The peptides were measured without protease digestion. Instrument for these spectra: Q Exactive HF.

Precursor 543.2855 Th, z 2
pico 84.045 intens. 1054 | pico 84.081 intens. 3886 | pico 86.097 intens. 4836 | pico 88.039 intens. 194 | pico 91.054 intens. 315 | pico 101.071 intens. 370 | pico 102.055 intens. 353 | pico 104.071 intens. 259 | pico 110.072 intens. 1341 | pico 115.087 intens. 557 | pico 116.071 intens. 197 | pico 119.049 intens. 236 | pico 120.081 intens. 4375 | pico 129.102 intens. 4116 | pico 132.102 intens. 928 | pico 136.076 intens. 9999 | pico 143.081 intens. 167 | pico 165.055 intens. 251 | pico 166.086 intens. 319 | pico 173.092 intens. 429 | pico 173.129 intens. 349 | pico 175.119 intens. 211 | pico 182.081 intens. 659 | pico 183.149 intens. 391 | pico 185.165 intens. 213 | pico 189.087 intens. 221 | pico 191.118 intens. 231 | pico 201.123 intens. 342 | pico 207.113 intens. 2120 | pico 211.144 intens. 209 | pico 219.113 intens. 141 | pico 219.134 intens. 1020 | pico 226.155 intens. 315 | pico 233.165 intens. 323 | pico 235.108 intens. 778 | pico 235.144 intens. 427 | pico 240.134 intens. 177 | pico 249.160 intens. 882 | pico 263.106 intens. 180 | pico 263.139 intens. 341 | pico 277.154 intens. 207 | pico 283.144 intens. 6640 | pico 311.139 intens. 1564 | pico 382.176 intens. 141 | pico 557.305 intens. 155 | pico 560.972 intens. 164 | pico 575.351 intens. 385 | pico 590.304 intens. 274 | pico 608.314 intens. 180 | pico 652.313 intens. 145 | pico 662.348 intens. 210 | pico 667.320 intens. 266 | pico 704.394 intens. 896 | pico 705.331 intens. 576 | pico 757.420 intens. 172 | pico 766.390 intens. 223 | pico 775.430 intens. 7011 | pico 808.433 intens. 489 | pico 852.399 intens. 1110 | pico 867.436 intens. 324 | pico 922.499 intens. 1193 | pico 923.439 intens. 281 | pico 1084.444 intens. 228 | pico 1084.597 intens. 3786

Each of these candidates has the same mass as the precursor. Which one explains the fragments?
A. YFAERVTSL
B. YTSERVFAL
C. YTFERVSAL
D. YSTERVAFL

The answer is YFAERVTSL, option A. b and y ions with a match: 11 for A, 2 for B, 2 for C and 2 for D.

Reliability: 99%
What each peak is: 136.076 is Y immonium; 775.430 is y7; 283.144 is a2; 86.097 is L/I immonium; 120.081 is F immonium; 311.139 is b2; 922.499 is y8; 84.045 is E-H2O immonium; 219.134 is y2; 132.102 is y1; 704.394 is y6; 575.351 is y5; 102.055 is E immonium; 201.123 is y2-H2O; 867.436 is b7; 667.320 is b5; 191.118 is internal FA-CO; 766.390 is b6; 189.087 is internal TS; 757.420 is y7-H2O; 219.113 is internal FA; 382.176 is b3